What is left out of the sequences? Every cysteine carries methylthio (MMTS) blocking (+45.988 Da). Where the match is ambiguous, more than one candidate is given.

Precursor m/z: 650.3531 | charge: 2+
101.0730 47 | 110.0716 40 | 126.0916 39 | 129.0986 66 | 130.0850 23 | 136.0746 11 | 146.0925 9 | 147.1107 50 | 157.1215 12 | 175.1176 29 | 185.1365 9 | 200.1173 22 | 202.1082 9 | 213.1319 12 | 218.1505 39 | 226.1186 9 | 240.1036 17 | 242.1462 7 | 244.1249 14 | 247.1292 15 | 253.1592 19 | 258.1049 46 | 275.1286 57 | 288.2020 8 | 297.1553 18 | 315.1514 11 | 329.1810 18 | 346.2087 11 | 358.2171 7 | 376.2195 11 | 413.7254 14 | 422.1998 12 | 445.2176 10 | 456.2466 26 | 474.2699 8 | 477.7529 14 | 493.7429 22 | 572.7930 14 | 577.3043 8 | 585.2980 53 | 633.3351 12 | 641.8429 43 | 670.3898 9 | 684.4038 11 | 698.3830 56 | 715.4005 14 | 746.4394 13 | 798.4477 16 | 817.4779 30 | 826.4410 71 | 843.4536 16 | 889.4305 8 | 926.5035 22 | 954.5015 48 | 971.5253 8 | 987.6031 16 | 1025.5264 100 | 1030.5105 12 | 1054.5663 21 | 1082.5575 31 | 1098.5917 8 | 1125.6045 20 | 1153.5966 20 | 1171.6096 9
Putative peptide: LRADEIQQQAK, 99%
PTMs: none
Elemental formula: C54H94N18O19
Intensity explained: 41%
Stretches of unproven order: L1-R2, A3-E5
Peaks accounted for:
101.0730 47 <unknown> | 110.0716 40 <unknown> | 126.0916 39 <unknown> | 129.0986 66 <unknown> | 130.0850 23 <y1-NH3+> | 136.0746 11 <unknown> | 146.0925 9 <unknown> | 147.1107 50 <y1+> | 157.1215 12 <unknown> | 175.1176 29 <unknown> | 185.1365 9 <unknown> | 200.1173 22 <unknown> | 202.1082 9 <unknown> | 213.1319 12 <unknown> | 218.1505 39 <y2+> | 226.1186 9 <unknown> | 240.1036 17 <unknown> | 242.1462 7 <unknown> | 244.1249 14 <unknown> | 247.1292 15 <unknown> | 253.1592 19 <unknown> | 258.1049 46 <unknown> | 275.1286 57 <unknown> | 288.2020 8 <unknown> | 297.1553 18 <unknown> | 315.1514 11 <unknown> | 329.1810 18 <y3-NH3+> | 346.2087 11 <y3+> | 358.2171 7 <unknown> | 376.2195 11 <unknown> | 413.7254 14 <b7++> | 422.1998 12 <unknown> | 445.2176 10 <unknown> | 456.2466 26 <unknown> | 474.2699 8 <y4+> | 477.7529 14 <b8++> | 493.7429 22 <unknown> | 572.7930 14 <unknown> | 577.3043 8 <b10++> | 585.2980 53 <b5+> | 633.3351 12 <unknown> | 641.8429 43 <precursor-NH3++> | 670.3898 9 <a6+> | 684.4038 11 <unknown> | 698.3830 56 <b6+> | 715.4005 14 <unknown> | 746.4394 13 <unknown> | 798.4477 16 <a7+> | 817.4779 30 <unknown> | 826.4410 71 <b7+> | 843.4536 16 <unknown> | 889.4305 8 <unknown> | 926.5035 22 <a8+> | 954.5015 48 <b8+> | 971.5253 8 <unknown> | 987.6031 16 <unknown> | 1025.5264 100 <unknown> | 1030.5105 12 <y9+> | 1054.5663 21 <a9+> | 1082.5575 31 <b9+> | 1098.5917 8 <unknown> | 1125.6045 20 <a10+> | 1153.5966 20 <b10+> | 1171.6096 9 <unknown>

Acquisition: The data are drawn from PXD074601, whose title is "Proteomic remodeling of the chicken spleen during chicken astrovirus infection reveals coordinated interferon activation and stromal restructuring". The sample was taken from Gallus gallus. Conditions of this sample: strain: specific-pathogen-free White Leghorn; material: spleen; time: 4 days post-infection. The proteins underwent trypsin digestion. For these measurements the instrument was Q Exactive.